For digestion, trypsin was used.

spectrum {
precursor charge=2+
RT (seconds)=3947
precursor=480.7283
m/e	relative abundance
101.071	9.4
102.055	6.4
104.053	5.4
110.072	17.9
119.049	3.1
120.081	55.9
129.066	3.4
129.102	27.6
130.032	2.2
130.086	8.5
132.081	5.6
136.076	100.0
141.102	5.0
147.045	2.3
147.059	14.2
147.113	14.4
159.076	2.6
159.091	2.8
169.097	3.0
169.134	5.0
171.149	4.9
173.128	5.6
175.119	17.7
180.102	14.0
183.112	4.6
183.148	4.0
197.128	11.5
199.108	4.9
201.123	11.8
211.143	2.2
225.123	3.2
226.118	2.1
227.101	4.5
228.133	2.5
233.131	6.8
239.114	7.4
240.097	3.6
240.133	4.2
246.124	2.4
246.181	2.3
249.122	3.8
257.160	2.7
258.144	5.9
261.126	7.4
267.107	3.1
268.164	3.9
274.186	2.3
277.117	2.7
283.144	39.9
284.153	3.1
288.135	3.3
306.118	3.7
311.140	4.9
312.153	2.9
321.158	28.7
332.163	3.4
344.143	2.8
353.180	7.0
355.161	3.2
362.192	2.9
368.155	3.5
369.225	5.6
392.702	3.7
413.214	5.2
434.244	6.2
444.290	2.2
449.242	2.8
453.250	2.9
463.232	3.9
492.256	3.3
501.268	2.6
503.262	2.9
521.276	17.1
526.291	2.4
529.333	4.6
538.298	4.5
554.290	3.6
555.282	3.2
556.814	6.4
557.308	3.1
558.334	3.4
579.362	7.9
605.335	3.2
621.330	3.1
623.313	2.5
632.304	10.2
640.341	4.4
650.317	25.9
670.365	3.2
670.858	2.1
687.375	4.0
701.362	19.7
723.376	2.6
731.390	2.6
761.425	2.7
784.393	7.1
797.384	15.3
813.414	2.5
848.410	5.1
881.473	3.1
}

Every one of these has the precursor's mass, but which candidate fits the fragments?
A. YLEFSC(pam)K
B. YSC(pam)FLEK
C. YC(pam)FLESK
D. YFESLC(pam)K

YFESLC(pam)K, listed as D. Per candidate, the matched b and y ions number 3 for A, 2 for B, 2 for C and 7 for D.

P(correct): 0.90
Fragment ions:
136.08 imm Y
120.08 imm F
283.14 a2
321.16 y2
129.10 y1-H2O
650.32 y5
521.28 y4
797.38 y6
147.11 y1
201.12 int SL
632.30 y5-H2O
130.09 y1-NH3
102.06 imm E
434.24 y3
173.13 int SL-CO
311.14 b2
183.11 int SL-H2O
249.12 int FE-CO
288.14 int LC(pam)
503.26 y4-H2O
277.12 int FE